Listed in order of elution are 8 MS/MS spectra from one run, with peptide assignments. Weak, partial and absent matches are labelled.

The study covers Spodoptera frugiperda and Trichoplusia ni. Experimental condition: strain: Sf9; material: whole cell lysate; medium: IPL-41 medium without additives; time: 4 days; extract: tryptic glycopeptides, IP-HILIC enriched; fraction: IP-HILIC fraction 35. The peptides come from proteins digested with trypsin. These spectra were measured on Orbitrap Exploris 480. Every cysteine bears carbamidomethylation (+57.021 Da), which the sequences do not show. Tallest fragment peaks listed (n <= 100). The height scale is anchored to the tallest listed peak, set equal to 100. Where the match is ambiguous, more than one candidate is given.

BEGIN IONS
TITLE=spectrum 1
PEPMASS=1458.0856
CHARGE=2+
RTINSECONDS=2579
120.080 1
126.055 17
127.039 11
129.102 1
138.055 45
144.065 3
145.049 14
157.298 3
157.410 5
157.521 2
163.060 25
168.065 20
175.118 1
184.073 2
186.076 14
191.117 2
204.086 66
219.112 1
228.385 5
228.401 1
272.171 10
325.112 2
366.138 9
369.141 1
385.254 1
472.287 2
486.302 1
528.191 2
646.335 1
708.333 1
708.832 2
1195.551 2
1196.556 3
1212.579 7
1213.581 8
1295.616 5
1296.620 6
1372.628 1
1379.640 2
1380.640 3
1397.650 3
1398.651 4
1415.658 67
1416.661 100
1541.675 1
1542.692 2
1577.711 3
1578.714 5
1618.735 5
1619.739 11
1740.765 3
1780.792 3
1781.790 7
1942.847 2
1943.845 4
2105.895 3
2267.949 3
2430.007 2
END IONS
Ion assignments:
y1: 175.118
y2: 272.171
y3: 385.254
y4: 486.302
y5: 646.335
b2: 219.112
a2: 191.117
HexNAc fragment: 138.055
HexNAc fragment: 144.065
HexNAc-2H2O: 168.065
HexNAc-H2O: 186.076
HexNAc: 204.086
HexHexNAc: 366.138
Hex2HexNAc: 528.191
Y1^2: 708.333
Y0: 1212.579
Y1: 1415.658
Y2: 1618.735
Y3: 1780.792
Y4: 1942.847
immonium F: 120.080
Y1^2+i: 708.832
Y0+i: 1213.581
Y1+i: 1416.661
Possible peptides:
#1 AFSFN[Glycan:HexNAc2Hex8]CTIPR (confidence 90%)
Chemical formula: C118H187N17O65S; From protein: Basigin (LOC118265889, A0A9R0CZL7); Protein's organism: Spodoptera frugiperda; Measured neutral mass: 2914.157 Da

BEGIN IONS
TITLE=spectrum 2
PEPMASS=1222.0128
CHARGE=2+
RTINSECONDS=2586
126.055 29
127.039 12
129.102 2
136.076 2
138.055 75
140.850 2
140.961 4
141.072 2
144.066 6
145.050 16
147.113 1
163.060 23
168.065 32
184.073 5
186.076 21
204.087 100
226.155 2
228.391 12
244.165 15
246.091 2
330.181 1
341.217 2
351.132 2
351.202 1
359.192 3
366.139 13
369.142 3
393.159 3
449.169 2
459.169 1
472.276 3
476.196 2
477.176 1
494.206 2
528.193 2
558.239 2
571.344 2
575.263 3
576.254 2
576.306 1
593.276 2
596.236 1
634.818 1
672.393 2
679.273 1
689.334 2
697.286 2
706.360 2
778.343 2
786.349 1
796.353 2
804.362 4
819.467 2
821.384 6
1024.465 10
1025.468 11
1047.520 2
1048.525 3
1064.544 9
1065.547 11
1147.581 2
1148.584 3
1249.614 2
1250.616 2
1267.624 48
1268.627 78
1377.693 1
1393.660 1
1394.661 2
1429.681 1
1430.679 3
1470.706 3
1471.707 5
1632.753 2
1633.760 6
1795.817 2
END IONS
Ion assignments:
y1: 147.113
y2: 244.165
y3: 359.192
y4: 472.276
y5: 571.344
y6: 672.393
y7: 819.467
b2: 246.091
b3: 393.159
b4: 494.206
b5: 593.276
b6: 706.360
b7: 821.384
y1-H2O: 129.102
y2-H2O: 226.155
b4-H2O: 476.196
b4-NH3: 477.176
b5-H2O: 575.263
b5-NH3: 576.254
b6-NH3: 689.334
b7-NH3: 804.362
HexNAc fragment: 138.055
HexNAc fragment: 144.066
HexNAc-2H2O: 168.065
HexNAc-H2O: 186.076
HexNAc: 204.087
HexHexNAc: 366.139
Hex2HexNAc: 528.193
Y0: 1064.544
Y1: 1267.624
Y2: 1470.706
Y3: 1632.753
Y0+i: 1065.547
Possible peptides:
#1 MN[Glycan:HexNAc2Hex6]FTVLDPK (confidence 90%)
Chemical formula: C100H163N13O54S; Measured neutral mass: 2442.011 Da

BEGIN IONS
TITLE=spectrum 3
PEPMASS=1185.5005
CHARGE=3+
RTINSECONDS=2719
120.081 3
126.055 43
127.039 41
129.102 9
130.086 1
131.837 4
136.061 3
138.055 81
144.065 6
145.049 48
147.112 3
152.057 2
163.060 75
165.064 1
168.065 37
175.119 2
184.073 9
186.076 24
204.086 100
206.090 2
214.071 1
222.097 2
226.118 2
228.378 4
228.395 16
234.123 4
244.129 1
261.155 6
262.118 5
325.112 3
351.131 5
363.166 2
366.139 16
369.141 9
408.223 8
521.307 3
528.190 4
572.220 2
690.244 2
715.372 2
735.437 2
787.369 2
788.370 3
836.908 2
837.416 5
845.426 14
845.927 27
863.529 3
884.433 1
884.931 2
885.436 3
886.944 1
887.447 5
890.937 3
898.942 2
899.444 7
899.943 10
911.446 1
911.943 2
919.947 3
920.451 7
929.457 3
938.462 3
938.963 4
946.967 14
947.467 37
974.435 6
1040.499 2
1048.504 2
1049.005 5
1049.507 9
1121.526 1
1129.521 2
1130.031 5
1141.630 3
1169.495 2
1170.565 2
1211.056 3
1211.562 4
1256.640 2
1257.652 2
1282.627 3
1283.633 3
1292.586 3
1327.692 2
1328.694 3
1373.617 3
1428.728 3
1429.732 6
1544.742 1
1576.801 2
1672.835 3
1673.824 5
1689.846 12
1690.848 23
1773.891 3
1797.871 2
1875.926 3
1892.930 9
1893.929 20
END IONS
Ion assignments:
y1: 147.112
y2: 261.155
y3: 408.223
y4: 521.307
y6: 735.437
y7: 863.529
y9: 1141.630
y10: 1256.640
y11: 1327.692
y12: 1428.728
b2: 262.118
b3: 363.166
b11: 1282.627
y1-H2O: 129.102
y1-NH3: 130.086
y2-NH3: 244.129
a2: 234.123
HexNAc fragment: 138.055
HexNAc fragment: 144.065
HexNAc-2H2O: 168.065
HexNAc-H2O: 186.076
HexNAc: 204.086
HexHexNAc: 366.139
Hex2HexNAc: 528.190
Y0^2: 845.426
Y1^2: 946.967
Y2^2: 1048.504
Y3^2: 1129.521
Y0: 1689.846
Y1: 1892.930
immonium F: 120.081
Y0^2+i: 845.927
Y3^2+i: 1130.031
y10+i: 1257.652
b11+i: 1283.633
y11+i: 1328.694
y12+i: 1429.732
Y0+i: 1690.848
Y1+i: 1893.929
Possible peptides:
#1 N[Glycan:HexNAc2Hex9]FTADYDKTLIFNK (confidence 90%)
Chemical formula: C148H232N20O79; Measured neutral mass: 3553.480 Da

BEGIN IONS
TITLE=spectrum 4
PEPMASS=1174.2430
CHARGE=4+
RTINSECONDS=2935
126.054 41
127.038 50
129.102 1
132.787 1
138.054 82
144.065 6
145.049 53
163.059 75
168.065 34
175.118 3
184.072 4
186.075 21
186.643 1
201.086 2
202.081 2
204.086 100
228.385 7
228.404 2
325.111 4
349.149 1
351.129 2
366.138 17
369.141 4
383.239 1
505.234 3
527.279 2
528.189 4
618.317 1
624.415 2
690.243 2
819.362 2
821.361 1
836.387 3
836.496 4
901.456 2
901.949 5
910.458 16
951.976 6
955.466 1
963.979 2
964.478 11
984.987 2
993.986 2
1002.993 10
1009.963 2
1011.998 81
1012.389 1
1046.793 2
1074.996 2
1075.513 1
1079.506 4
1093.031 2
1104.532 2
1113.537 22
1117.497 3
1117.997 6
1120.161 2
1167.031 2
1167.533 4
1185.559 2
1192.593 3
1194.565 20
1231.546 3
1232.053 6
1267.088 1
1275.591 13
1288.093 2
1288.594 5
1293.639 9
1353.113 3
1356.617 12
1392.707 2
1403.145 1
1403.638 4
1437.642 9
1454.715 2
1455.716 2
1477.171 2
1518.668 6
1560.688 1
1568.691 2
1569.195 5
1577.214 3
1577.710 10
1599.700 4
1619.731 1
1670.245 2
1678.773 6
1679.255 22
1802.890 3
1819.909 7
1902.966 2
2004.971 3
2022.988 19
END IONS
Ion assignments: none made
Possible peptides: not identified
Measured neutral mass: 4692.943 Da

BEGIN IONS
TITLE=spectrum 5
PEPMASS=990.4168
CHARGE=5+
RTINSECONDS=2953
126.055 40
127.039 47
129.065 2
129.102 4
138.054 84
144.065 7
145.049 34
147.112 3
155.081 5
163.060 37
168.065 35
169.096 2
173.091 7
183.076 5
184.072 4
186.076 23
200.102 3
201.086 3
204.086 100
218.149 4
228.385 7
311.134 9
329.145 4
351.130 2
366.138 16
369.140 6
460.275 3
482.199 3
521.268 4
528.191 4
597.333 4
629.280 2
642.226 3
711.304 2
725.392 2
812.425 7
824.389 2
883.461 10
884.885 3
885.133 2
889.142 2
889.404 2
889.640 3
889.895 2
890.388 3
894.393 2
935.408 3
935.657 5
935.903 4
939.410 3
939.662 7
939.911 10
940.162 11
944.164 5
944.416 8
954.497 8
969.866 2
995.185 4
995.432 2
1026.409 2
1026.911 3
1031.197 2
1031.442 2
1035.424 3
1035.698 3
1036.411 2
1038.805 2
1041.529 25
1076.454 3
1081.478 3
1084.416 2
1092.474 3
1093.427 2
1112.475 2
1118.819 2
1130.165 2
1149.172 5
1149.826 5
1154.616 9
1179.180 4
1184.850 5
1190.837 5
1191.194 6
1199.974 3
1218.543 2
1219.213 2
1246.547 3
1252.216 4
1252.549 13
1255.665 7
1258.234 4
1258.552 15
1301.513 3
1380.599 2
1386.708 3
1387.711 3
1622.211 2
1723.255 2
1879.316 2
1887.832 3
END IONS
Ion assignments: none made
Possible peptides: not identified
Measured neutral mass: 4947.048 Da

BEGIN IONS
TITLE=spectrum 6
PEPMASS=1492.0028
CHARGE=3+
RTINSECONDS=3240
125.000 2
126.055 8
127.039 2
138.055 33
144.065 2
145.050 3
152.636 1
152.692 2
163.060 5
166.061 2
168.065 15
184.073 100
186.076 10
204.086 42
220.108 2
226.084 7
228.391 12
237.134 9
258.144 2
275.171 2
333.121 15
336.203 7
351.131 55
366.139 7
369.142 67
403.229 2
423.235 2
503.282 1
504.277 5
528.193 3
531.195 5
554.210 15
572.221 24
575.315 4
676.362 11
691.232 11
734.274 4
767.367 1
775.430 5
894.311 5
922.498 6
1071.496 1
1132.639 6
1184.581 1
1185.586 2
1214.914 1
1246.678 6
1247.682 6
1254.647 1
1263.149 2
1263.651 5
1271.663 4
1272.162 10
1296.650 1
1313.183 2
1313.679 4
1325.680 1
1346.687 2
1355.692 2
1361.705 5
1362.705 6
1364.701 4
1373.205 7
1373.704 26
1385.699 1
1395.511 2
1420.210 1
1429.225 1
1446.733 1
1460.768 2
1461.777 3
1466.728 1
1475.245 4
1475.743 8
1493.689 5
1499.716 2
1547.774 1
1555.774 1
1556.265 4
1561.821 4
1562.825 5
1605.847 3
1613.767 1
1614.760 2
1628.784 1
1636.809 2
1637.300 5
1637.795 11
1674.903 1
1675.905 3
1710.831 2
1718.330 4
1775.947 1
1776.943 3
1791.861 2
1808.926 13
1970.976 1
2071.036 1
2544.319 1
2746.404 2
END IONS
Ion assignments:
y2: 275.171
y3: 403.229
y4: 504.277
y5: 575.315
y6: 676.362
y7: 775.430
y8: 922.498
y10: 1132.639
y11: 1246.678
y12: 1361.705
y13: 1460.768
y14: 1561.821
y15: 1674.903
y16: 1775.947
b2: 237.134
b3: 336.203
b4: 423.235
b7: 767.367
b12: 1296.650
y2-NH3: 258.144
HexNAc fragment: 138.055
HexNAc fragment: 144.065
HexNAc-2H2O: 168.065
HexNAc-H2O: 186.076
HexNAc: 204.086
HexHexNAc: 366.139
Hex2HexNAc: 528.193
Y0^2: 1271.663
Y1^2: 1373.205
Y2+Fuc^2: 1547.774
Y3^2: 1555.774
y11+i: 1247.682
Y0^2+i: 1272.162
y12+i: 1362.705
y13+i: 1461.777
Y3^2+i: 1556.265
y14+i: 1562.825
y15+i: 1675.905
y16+i: 1776.943
Possible peptides:
#1 VHVSTNETLTVDNPIFVTATQQK with an N-glycan of about 1931 Da, composition not settled, taking the precursor as the M+1 isotope peak (confidence 90%)
Measured neutral mass: 4472.987 Da

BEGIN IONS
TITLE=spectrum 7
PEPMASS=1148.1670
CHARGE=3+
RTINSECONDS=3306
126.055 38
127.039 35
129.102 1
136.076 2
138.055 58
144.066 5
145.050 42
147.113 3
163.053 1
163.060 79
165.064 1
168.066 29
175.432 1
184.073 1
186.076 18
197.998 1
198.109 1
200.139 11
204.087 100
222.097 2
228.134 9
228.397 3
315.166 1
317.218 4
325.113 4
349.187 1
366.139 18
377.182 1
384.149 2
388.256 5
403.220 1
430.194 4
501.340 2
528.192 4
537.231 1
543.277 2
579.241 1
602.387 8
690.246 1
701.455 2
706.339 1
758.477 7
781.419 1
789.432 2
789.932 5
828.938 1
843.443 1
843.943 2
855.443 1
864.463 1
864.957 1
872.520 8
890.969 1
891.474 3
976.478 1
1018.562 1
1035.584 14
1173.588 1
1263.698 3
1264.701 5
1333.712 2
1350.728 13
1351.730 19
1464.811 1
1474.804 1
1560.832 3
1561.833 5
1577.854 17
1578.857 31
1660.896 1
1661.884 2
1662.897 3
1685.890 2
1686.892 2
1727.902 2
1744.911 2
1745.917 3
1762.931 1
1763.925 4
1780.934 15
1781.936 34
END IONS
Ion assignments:
y1: 147.113
y3: 317.218
y4: 388.256
y5: 501.340
y6: 602.387
y7: 701.455
y8: 758.477
y9: 872.520
y10: 1035.584
y12: 1263.698
y13: 1350.728
b2: 228.134
b3: 315.166
b4: 430.194
b5: 543.277
b6: 706.339
b9: 976.478
y1-H2O: 129.102
y10-NH3: 1018.562
y13-NH3: 1333.712
b11-NH3: 1173.588
a2: 200.139
HexNAc fragment: 138.055
HexNAc fragment: 144.066
HexNAc-2H2O: 168.066
HexNAc-H2O: 186.076
HexNAc: 204.087
HexHexNAc: 366.139
Hex2HexNAc: 528.192
Y0^2: 789.432
Y1^2: 890.969
Y0: 1577.854
Y1: 1780.934
immonium Y: 136.076
y12+i: 1264.701
y13+i: 1351.730
Y0+i: 1578.857
Possible peptides:
#1 N[Glycan:HexNAc2Hex9]ISDIYNGVTIAGIK (confidence 90%)
Chemical formula: C140H232N20O78; Measured neutral mass: 3441.479 Da

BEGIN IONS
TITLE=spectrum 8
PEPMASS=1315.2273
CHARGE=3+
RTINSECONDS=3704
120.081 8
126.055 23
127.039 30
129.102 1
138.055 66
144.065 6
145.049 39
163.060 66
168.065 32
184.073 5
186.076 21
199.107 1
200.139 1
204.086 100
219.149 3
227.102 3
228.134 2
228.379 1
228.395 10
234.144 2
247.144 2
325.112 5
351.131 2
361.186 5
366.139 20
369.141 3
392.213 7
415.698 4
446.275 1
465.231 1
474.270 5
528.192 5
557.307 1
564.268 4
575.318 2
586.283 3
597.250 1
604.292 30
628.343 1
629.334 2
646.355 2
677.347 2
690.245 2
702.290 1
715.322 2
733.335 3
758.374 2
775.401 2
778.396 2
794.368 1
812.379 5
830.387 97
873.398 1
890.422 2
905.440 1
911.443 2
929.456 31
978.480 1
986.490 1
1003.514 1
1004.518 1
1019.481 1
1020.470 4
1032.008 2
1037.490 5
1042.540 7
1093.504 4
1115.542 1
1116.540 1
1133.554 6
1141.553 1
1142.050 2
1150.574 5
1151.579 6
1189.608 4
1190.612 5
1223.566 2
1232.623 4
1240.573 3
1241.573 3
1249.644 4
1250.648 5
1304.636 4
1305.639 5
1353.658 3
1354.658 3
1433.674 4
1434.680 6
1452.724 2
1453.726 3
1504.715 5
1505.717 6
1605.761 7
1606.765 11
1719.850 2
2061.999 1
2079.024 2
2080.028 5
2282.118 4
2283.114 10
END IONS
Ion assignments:
y2: 234.144
y4: 392.213
y6: 604.292
y7: 733.335
y8: 830.387
y8^2: 415.698
y9: 929.456
y9^2: 465.231
y10: 1042.540
y11: 1189.608
y12: 1304.636
y13: 1433.674
y14: 1504.715
y15: 1605.761
b2: 247.144
b3: 361.186
b4: 474.270
b5: 575.318
b6: 646.355
b7: 775.401
b8: 890.422
b9: 1037.490
b10: 1150.574
b11: 1249.644
y1-H2O: 129.102
y6-H2O: 586.283
y7-H2O: 715.322
y8-H2O: 812.379
y9-H2O: 911.443
b5-H2O: 557.307
b6-H2O: 628.343
b6-NH3: 629.334
b7-NH3: 758.374
b8-NH3: 873.398
b9-H2O: 1019.481
b9-NH3: 1020.470
b10-NH3: 1133.554
b11-NH3: 1232.623
a2: 219.149
a4: 446.275
HexNAc fragment: 138.055
HexNAc fragment: 144.065
HexNAc-2H2O: 168.065
HexNAc-H2O: 186.076
HexNAc: 204.086
HexHexNAc: 366.139
Hex2HexNAc: 528.192
Y1^2: 1141.553
Y0: 2079.024
Y1: 2282.118
int PE-CO: 199.107
int NI-CO: 200.139
int PE: 227.102
int NI: 228.134
int PEPDGT: 597.250
immonium F: 120.081
Y1^2+i: 1142.050
b10+i: 1151.579
y11+i: 1190.612
b11+i: 1250.648
y12+i: 1305.639
y13+i: 1434.680
y14+i: 1505.717
y15+i: 1606.765
Y0+i: 2080.028
Y1+i: 2283.114
Possible peptides:
#1 FVN[Glycan:HexNAc2Hex9]ITAEDFIVPEPDGTSK (confidence 90%)
Chemical formula: C164H259N23O87; From protein: DE-cadherin isoform X1 (LOC118278161, A0A9R0F0N8); Protein's organism: Spodoptera frugiperda; Measured neutral mass: 3942.660 Da